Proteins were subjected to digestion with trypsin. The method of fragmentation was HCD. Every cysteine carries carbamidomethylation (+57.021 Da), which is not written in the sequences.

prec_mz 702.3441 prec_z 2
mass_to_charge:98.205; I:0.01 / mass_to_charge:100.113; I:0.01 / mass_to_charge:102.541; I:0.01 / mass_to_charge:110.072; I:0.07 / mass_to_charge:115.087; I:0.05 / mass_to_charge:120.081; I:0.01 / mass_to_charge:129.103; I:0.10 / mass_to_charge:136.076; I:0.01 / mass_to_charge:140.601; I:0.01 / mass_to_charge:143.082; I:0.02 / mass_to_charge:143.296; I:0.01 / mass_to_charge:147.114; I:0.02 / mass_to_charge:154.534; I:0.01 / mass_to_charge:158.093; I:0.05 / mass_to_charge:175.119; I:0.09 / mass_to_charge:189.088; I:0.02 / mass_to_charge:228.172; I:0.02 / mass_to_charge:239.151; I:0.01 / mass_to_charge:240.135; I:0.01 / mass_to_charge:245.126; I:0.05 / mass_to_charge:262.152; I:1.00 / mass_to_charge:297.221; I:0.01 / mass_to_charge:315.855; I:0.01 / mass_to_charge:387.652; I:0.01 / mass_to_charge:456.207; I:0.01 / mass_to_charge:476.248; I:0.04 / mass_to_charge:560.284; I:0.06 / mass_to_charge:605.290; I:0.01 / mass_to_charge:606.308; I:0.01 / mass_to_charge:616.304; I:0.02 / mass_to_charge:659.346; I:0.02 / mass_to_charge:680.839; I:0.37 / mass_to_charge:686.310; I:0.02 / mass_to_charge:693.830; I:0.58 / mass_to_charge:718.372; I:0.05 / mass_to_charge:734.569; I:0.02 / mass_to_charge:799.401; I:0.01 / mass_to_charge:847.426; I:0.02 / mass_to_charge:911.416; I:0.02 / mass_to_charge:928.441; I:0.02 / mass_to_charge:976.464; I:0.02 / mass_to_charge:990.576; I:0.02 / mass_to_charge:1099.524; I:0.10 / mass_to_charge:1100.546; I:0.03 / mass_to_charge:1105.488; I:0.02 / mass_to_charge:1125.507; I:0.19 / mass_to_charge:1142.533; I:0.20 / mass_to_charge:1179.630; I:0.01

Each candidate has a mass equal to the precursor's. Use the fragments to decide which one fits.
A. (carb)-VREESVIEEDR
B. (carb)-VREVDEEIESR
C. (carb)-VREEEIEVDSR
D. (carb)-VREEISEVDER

C, that is, (carb)-VREEEIEVDSR. For the b and y ions, the match counts are 5 for A, 6 for B, 12 for C and 5 for D.

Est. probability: 0.99
Ions assigned:
* 175.119 = y1
* 262.152 = y2
* 476.248 = y4
* 605.290 = y5
* 718.372 = y6
* 847.426 = y7
* 976.464 = y8
* 143.082 = b1
* 686.310 = b5
* 799.401 = b6
* 928.441 = b7
* 1142.533 = b9
* 158.093 = y1-NH3
* 245.126 = y2-NH3
* 911.416 = b7-NH3
* 456.207 = b7-NH3++
* 1125.507 = b9-NH3
* 115.087 = a1
* 693.830 = precursor-NH3++